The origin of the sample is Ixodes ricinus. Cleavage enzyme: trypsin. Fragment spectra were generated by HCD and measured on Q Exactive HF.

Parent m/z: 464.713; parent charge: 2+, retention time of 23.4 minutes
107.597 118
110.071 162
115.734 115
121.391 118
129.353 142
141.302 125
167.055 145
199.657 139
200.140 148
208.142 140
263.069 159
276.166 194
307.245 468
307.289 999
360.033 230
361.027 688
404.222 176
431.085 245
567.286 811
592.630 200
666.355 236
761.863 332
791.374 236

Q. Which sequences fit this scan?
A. M[+15.9949]DVYQTR (confidence 0.99)

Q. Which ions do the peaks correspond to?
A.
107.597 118 unknown
110.071 162 unknown
115.734 115 unknown
121.391 118 unknown
129.353 142 unknown
141.302 125 unknown
167.055 145 unknown
199.657 139 unknown
200.140 148 unknown
208.142 140 unknown
263.069 159 b2
276.166 194 y2
307.245 468 unknown
307.289 999 unknown
360.033 230 unknown
361.027 688 unknown
404.222 176 y3
431.085 245 unknown
567.286 811 y4
592.630 200 unknown
666.355 236 y5
761.863 332 unknown
791.374 236 unknown